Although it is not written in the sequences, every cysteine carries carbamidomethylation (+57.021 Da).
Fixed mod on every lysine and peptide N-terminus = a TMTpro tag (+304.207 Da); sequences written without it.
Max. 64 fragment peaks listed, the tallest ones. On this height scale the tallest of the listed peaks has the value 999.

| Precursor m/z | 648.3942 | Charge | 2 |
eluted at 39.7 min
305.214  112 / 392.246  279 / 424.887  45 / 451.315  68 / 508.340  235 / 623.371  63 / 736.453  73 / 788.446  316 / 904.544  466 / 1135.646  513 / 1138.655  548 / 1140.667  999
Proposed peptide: SPALDGK (confidence 99%)
Molecular formula: C45[13C]14H100N10[15N]4O17; Calculated monoisotopic mass: 1294.7742 Da; Order not shown by the fragments: P2-A3
Annotation:
904.544 → y6
788.446 → b5
392.246 → b1
508.340 → y2
305.214 → intact tag
736.453 → y4
451.315 → y1
623.371 → y3

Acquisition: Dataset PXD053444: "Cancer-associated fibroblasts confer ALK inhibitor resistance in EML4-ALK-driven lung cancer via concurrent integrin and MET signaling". This one is from Homo sapiens. Recorded for this sample: run type: fraction series; extract: whole proteome (no phospho-enrichment); tmt channels: vehicle (DMSO) or ALK inhibitor (AL1), monoculture or coculture with fibroblasts, 4 replicates each; fraction: 14. The sample was digested using trypsin. Instrument for these spectra: Q Exactive.